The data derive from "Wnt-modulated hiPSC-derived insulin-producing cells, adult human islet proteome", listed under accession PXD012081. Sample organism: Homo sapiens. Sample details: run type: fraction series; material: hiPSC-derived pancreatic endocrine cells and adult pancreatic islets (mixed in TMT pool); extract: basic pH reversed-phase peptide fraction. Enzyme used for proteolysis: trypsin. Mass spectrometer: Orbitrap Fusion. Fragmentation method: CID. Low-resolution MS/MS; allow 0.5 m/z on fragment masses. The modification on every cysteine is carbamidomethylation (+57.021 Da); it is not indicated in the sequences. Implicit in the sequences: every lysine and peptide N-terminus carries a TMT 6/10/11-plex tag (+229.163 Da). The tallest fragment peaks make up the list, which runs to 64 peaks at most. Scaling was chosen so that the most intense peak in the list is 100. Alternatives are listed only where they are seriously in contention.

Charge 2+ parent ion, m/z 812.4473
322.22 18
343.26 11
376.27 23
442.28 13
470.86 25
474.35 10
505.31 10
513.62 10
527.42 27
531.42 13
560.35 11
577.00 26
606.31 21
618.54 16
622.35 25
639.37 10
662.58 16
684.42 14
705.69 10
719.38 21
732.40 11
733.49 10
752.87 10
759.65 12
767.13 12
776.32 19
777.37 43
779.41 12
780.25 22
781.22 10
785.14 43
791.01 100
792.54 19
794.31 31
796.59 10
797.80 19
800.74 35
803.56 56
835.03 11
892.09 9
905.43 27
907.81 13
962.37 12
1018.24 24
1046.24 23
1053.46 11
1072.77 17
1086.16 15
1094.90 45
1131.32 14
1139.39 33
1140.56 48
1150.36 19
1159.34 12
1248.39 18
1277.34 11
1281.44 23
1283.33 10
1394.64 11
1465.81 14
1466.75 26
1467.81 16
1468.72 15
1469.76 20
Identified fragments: 803.56 -> prec-H2O++, 905.43 -> b6+, 1281.44 -> y9+, 376.27 -> y1+, 719.38 -> y4+, 606.31 -> y3+, 1150.36 -> y8+, 776.32 -> b5+, 1248.39 -> b9+, 531.42 -> b3+, 962.37 -> y6+, 343.26 -> b1+, 505.31 -> y2+, 474.35 -> b2+
Proposed sequence: LMGMNEITEK - 99%
Elemental formula: C64[13C]8H124N14[15N]2O21S2
Calculated mass: 1622.8777 Da
Precursor mass error: +1.4 ppm
Bonds covered: 9 of 9
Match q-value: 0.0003
Protein match: AP-3 complex subunit beta-2 (AP3B2, Q13367)
Protein's organism: Homo sapiens
Order not fixed by the main ion series: none